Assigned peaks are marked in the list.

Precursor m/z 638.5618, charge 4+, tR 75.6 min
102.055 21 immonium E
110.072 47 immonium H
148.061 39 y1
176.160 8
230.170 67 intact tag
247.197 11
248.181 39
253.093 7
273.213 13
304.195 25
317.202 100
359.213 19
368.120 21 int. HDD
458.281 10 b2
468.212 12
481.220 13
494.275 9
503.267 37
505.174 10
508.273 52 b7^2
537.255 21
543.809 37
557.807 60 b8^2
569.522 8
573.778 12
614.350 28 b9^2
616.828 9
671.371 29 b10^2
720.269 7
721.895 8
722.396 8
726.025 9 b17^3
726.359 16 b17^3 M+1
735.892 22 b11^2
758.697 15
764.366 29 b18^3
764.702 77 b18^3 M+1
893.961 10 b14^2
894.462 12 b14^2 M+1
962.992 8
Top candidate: (+229.16)-VETRDGQVINETSQHHDDLE, 98%
Modified residues: a TMT 6/10/11-plex tag on the N-terminus; Elemental formula: C102[13C]4H168N31[15N]O41; Neutral mass: 2550.218 Da

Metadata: Sample organism: Homo sapiens. Sample details: strain: SK-MEL-5; material: melanoma cells. Protease used: trypsin. MS2 spectra: HCD, acquired on Orbitrap Exploris 480.